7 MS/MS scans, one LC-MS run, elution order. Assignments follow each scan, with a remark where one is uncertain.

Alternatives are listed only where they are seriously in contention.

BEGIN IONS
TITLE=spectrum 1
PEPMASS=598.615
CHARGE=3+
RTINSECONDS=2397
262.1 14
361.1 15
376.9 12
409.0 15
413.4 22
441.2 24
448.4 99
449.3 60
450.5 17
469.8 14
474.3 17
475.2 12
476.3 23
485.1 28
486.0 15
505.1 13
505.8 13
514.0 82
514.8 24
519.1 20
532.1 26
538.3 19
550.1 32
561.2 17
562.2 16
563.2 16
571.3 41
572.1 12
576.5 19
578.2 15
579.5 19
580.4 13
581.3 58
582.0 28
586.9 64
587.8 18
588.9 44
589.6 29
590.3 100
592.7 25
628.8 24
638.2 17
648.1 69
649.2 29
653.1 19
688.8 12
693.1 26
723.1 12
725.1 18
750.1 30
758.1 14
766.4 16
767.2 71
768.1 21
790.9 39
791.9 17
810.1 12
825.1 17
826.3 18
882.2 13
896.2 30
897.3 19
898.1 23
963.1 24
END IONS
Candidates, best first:
1) AIHTAPAYAMNDEFSR (confidence 99%)
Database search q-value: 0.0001; Precursor neutral mass: 1792.823 Da
Explained peaks:
m/z 514.0: b10++
m/z 767.2: y6 or b14++
m/z 571.3: b11++
m/z 592.7: p-H2O+++
m/z 628.8: b12++
m/z 476.3: b5-H2O or y8-H2O++
m/z 413.4: b8++
m/z 538.3: y4
m/z 409.0: y3
m/z 262.1: y2

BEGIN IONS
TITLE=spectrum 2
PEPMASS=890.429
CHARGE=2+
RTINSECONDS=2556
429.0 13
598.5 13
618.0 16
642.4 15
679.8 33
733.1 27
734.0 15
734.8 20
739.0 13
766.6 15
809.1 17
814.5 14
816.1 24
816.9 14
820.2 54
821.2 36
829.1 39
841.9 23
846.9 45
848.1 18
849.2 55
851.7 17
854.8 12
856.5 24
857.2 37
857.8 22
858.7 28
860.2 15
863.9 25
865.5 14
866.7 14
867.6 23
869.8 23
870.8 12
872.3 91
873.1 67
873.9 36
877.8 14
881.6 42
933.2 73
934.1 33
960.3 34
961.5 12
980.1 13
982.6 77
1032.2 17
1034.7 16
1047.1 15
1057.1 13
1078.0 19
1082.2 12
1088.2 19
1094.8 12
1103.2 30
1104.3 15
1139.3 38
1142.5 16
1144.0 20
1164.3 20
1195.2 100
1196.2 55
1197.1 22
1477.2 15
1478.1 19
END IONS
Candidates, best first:
1) LSC[Carbamidomethyl]TSQAVLSDNTLDR (confidence 90%)
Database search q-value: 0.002; Precursor neutral mass: 1778.843 Da
Explained peaks:
m/z 933.2: y8
m/z 820.2: y7
m/z 846.9: b8
m/z 881.6: p-H2O++
m/z 829.1: b8-H2O
m/z 821.2: y7 iso1
m/z 960.3: b9
m/z 934.1: y8 iso1
m/z 1103.2: y10
m/z 733.1: y6
m/z 848.1: b8 iso1
m/z 1032.2: y9
m/z 618.0: y5
m/z 1104.3: y10 iso1
m/z 734.0: y6 iso1
m/z 961.5: b9 iso1

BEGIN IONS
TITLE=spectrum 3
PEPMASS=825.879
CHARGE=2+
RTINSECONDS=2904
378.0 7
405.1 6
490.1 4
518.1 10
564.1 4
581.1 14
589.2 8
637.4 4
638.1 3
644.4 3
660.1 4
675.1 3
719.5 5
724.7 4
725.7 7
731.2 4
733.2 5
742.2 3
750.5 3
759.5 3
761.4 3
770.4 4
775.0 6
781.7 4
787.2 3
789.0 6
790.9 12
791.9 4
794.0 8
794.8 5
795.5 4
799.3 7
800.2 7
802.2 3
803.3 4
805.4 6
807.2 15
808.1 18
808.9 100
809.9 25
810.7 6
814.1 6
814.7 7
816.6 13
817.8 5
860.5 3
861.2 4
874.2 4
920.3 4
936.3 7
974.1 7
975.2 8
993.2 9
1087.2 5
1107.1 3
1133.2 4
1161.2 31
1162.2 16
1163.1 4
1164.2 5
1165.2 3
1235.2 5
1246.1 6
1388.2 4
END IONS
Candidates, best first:
1) DSVDM[Oxidation]LNEAAALEEK (confidence 99%)
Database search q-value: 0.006; Precursor neutral mass: 1649.743 Da
Explained peaks:
m/z 816.6: p-H2O++
m/z 518.1: y4
m/z 589.2: y5
m/z 405.1: y3
m/z 724.7: y13++
m/z 564.1: b5
m/z 731.2: y7
m/z 920.3: b8
m/z 675.1: y12++

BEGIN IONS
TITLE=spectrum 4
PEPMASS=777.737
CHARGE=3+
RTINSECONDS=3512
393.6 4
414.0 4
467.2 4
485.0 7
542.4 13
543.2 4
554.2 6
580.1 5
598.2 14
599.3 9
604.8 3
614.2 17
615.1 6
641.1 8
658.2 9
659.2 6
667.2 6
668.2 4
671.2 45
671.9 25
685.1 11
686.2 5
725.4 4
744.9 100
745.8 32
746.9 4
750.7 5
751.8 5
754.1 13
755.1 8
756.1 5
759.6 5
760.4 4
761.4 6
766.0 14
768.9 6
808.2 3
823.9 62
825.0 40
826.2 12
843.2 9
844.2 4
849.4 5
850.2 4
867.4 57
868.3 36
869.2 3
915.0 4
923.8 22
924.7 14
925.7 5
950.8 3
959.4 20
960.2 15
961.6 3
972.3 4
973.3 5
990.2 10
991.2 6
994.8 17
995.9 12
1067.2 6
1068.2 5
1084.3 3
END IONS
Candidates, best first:
1) ASALAALSSAFNPASGEKPTSPTR (confidence 99%)
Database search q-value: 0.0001; Precursor neutral mass: 2330.189 Da
Explained peaks:
m/z 744.9: y14++
m/z 823.9: y16++
m/z 867.4: y17++
m/z 671.2: y13++
m/z 923.8: y18++
m/z 959.4: y19++
m/z 614.2: y12++
m/z 994.8: y20++
m/z 598.2: b7
m/z 754.1: y23+++ or b9-H2O
m/z 826.2: b10-NH3
m/z 685.1: b8
m/z 990.2: b11
m/z 843.2: b10
m/z 658.2: y6
m/z 641.1: y6-NH3
m/z 485.0: b6
m/z 667.2: b8-H2O
m/z 991.2: b11 iso1
m/z 686.2: b8 iso1
m/z 414.0: b5
m/z 844.2: b10 iso1

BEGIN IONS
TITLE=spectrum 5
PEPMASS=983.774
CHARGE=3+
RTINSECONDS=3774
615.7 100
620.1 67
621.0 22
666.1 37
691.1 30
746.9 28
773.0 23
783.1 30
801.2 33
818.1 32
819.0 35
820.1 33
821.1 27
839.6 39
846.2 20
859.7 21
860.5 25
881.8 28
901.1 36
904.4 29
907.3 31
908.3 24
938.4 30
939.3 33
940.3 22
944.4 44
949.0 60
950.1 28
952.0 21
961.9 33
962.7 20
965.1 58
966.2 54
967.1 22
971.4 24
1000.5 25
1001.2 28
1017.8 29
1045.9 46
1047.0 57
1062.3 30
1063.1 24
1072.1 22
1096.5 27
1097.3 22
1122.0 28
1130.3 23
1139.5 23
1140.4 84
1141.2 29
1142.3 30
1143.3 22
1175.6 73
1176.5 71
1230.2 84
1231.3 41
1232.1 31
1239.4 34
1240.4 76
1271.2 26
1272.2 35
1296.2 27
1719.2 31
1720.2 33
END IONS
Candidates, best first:
1) LGLSIEEEEAAEDADM[Oxidation]PALEEAGAEESK (confidence 90%)
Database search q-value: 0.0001; Precursor neutral mass: 2948.300 Da
Explained peaks:
m/z 615.7: y12++
m/z 1230.2: y12
m/z 620.1: y6
m/z 949.0: y9
m/z 944.4: b18++
m/z 1231.3: y12 iso1
m/z 839.6: y16++
m/z 1142.3: b11
m/z 691.1: y7
m/z 1062.3: y10
m/z 904.4: y17++
m/z 746.9: y14++
m/z 1001.2: b19++
m/z 950.1: y9 iso1
m/z 1271.2: b12
m/z 860.5: b16++
m/z 1063.1: y10 iso1
m/z 1130.3: b21++
m/z 1143.3: b11 iso1
m/z 621.0: y6 iso1

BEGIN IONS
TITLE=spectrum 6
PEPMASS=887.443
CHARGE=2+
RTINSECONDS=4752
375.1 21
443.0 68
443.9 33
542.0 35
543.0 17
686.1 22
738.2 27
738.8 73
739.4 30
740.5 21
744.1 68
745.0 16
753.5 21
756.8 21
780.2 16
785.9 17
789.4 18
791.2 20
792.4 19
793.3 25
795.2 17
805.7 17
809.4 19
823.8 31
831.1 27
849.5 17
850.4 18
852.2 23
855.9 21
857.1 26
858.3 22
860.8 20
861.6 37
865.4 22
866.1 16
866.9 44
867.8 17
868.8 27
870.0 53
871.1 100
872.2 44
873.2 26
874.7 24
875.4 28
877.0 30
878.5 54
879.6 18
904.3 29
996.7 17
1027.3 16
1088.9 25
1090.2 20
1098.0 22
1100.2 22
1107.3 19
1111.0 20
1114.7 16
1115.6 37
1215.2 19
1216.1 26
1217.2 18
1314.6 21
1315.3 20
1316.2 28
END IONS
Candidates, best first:
1) VEWC[Carbamidomethyl]VLDWNVNAIR (confidence 60%)
Precursor neutral mass: 1772.871 Da
Explained peaks:
m/z 878.5: p-H2O++

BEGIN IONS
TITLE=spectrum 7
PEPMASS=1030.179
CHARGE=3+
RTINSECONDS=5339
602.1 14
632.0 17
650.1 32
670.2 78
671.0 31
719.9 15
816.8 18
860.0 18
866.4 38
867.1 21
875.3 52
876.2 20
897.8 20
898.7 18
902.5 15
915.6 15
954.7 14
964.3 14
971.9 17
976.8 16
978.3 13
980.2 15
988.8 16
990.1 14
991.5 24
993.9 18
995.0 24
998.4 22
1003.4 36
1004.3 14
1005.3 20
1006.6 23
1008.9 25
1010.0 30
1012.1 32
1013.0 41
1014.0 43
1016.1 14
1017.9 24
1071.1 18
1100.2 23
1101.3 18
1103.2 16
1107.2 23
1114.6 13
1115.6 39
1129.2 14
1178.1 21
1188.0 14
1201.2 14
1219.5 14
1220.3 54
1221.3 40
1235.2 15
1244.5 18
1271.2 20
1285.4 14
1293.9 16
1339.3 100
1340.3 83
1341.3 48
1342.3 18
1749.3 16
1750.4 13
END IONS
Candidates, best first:
1) GQDTFTPISSM[Oxidation]LPTSAVPDPDNLELWLK (confidence 90%)
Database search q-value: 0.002; Precursor neutral mass: 3087.515 Da
Explained peaks:
m/z 1220.3: y22++
m/z 875.3: b17++
m/z 1115.6: y20++
m/z 866.4: b17-H2O++
m/z 650.1: b6
m/z 816.8: b16-H2O++
m/z 719.9: y12++
m/z 915.6: y7
m/z 1201.2: b23++
m/z 954.7: y17++

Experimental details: Cleaved with trypsin. Method used for fragmentation: CID. MS2 resolution: low (0.5 m/z tolerance).